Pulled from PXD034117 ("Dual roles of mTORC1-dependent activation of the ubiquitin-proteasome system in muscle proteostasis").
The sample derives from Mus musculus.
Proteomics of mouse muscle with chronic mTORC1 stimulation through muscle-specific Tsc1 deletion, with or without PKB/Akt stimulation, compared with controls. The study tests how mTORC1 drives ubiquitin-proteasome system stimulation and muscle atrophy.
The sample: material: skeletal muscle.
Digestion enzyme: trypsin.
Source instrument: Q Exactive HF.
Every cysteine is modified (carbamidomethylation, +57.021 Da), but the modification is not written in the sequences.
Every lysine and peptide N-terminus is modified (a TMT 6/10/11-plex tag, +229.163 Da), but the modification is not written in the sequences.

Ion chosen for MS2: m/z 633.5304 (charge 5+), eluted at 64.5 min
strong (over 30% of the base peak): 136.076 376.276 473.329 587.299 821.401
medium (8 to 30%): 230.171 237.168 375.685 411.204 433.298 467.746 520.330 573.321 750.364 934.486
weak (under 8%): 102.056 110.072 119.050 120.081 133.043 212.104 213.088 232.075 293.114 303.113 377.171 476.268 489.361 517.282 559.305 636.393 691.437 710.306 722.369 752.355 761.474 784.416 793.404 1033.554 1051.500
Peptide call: DGGQYALVAACAAGGQGHAMIVEAYPK 0.90
Theoretical neutral mass: 3162.5996 Da
Matched intensity: 73%
Cleavages seen: 8 of 26
Protein: Trifunctional enzyme subunit beta, mitochondrial (Hadhb, Q99JY0)
Neutral mass: 3162.616 Da
Fragment annotation:
ion	m/z
imm E	102.056
imm H	110.072
imm C(cam)	133.043
imm Y	136.076
cleaved tag	230.171
AC internal	232.075
y2++	237.168
AAC internal	303.113
y1	376.276
y2	473.329
a4	559.305
b4	587.299
y3	636.393
a5	722.369
b5	750.364
a6	793.404
b6	821.401
b7	934.486
b8	1033.554